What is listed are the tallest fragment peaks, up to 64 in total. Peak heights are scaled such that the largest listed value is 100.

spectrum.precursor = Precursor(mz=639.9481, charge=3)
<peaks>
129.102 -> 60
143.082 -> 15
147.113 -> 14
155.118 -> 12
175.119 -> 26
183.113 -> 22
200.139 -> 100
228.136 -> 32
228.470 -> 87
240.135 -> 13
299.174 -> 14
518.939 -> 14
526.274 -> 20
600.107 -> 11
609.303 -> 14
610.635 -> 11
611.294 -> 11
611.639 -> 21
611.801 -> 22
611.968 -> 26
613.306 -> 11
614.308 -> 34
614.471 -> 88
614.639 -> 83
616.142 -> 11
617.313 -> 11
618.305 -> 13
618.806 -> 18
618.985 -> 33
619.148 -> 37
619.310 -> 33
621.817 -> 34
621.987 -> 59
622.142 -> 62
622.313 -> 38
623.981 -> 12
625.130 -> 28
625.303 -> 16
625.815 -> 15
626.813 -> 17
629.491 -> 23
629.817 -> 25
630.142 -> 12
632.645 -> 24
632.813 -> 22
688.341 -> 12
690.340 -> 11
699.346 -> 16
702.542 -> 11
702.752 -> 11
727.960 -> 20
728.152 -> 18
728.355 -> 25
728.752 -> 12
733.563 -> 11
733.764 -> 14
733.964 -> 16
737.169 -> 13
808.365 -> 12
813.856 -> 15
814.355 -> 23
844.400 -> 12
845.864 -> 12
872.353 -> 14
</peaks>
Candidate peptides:
1. NLASEKQQM[Oxidation]GADGM[Oxidation]YDK [highly likely]
PTMs: oxidation on M9 and oxidation on M14 | Formula: C77H124N22O31S2 | Calculated monoisotopic mass: 1916.8244 Da | Error: -1.0 ppm | Intensity explained: 16% | Backbone bonds with an ion: 4 of 16 | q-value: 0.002 | Protein match: Paired box protein Pax-6 (PAX6, P26367) | Order taken from the database: N1-L2, S4-M9, G10-D16
Assigned peaks:
<peaks>
129.102 -> 60 = y1-H2O
143.082 -> 15 = n/a
147.113 -> 14 = y1
155.118 -> 12 = n/a
175.119 -> 26 = n/a
183.113 -> 22 = n/a
200.139 -> 100 = a2
228.136 -> 32 = b2
228.470 -> 87 = n/a
240.135 -> 13 = n/a
299.174 -> 14 = b3
518.939 -> 14 = n/a
526.274 -> 20 = n/a
600.107 -> 11 = n/a
609.303 -> 14 = n/a
610.635 -> 11 = n/a
611.294 -> 11 = n/a
611.639 -> 21 = n/a
611.801 -> 22 = n/a
611.968 -> 26 = n/a
613.306 -> 11 = n/a
614.308 -> 34 = n/a
614.471 -> 88 = n/a
614.639 -> 83 = n/a
616.142 -> 11 = n/a
617.313 -> 11 = n/a
618.305 -> 13 = n/a
618.806 -> 18 = n/a
618.985 -> 33 = n/a
619.148 -> 37 = n/a
619.310 -> 33 = n/a
621.817 -> 34 = n/a
621.987 -> 59 = n/a
622.142 -> 62 = n/a
622.313 -> 38 = n/a
623.981 -> 12 = n/a
625.130 -> 28 = n/a
625.303 -> 16 = n/a
625.815 -> 15 = n/a
626.813 -> 17 = n/a
629.491 -> 23 = n/a
629.817 -> 25 = n/a
630.142 -> 12 = n/a
632.645 -> 24 = n/a
632.813 -> 22 = n/a
688.341 -> 12 = n/a
690.340 -> 11 = n/a
699.346 -> 16 = n/a
702.542 -> 11 = n/a
702.752 -> 11 = n/a
727.960 -> 20 = n/a
728.152 -> 18 = n/a
728.355 -> 25 = n/a
728.752 -> 12 = n/a
733.563 -> 11 = n/a
733.764 -> 14 = n/a
733.964 -> 16 = n/a
737.169 -> 13 = n/a
808.365 -> 12 = n/a
813.856 -> 15 = n/a
814.355 -> 23 = n/a
844.400 -> 12 = n/a
845.864 -> 12 = y15²⁺
872.353 -> 14 = y8
</peaks>

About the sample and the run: Origin (species): Homo sapiens. The sample: strain: HEK-293T; material: nuclear extract; extract: mNeonGreen-Trap immunoprecipitation. The sample was digested using trypsin. The instrument in this experiment was Orbitrap Exploris 480; ions were fragmented by HCD.